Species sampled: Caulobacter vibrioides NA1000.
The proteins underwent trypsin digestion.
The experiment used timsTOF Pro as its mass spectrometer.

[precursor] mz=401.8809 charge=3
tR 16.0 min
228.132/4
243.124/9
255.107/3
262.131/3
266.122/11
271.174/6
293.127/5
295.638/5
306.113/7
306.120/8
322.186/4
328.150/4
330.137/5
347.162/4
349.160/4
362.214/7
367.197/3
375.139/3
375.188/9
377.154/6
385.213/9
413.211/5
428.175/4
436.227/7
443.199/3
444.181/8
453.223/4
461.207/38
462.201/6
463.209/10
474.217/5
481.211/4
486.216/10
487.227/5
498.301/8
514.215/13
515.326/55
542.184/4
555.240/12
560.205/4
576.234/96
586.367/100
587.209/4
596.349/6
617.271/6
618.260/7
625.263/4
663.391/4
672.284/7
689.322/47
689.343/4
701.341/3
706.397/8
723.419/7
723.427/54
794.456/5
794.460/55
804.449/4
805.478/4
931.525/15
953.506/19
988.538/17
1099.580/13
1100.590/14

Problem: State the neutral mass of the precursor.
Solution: First m/z − 1.00728, then × 3: 1202.621 Da.

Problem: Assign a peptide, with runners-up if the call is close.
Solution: SQGHAHALNLR
How sure: firm

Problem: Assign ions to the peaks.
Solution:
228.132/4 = internal LN
243.124/9 = n/a
255.107/3 = b3-H2O
262.131/3 = n/a
266.122/11 = internal GHA
271.174/6 = y2-NH3
293.127/5 = n/a
295.638/5 = n/a
306.113/7 = n/a
306.120/8 = n/a
322.186/4 = internal HAL
328.150/4 = n/a
330.137/5 = n/a
347.162/4 = n/a
349.160/4 = n/a
362.214/7 = y6++
367.197/3 = n/a
375.139/3 = n/a
375.188/9 = n/a
377.154/6 = n/a
385.213/9 = y3-NH3
413.211/5 = n/a
428.175/4 = n/a
436.227/7 = internal HALN
443.199/3 = n/a
444.181/8 = n/a
453.223/4 = n/a
461.207/38 = n/a
462.201/6 = n/a
463.209/10 = b5-H2O
474.217/5 = n/a
481.211/4 = b5
486.216/10 = n/a
487.227/5 = n/a
498.301/8 = y4-NH3
514.215/13 = n/a
515.326/55 = y4
542.184/4 = n/a
555.240/12 = n/a
560.205/4 = n/a
576.234/96 = n/a
586.367/100 = y5
587.209/4 = n/a
596.349/6 = n/a
617.271/6 = n/a
618.260/7 = n/a
625.263/4 = n/a
663.391/4 = n/a
672.284/7 = b7-NH3
689.322/47 = b7
689.343/4 = n/a
701.341/3 = n/a
706.397/8 = y6-NH3
723.419/7 = n/a
723.427/54 = y6
794.456/5 = n/a
794.460/55 = y7
804.449/4 = n/a
805.478/4 = n/a
931.525/15 = y8
953.506/19 = n/a
988.538/17 = y9
1099.580/13 = y10-NH3
1100.590/14 = y10-NH3 isotope

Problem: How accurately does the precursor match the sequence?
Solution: -5.0 ppm, based on a calculated m/z of 401.8829.

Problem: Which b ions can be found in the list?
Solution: b5 and b7.

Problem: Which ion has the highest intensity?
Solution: m/z 586.367 is assigned as y5, that is, the last 5 residues (ALNLR), charge 1+.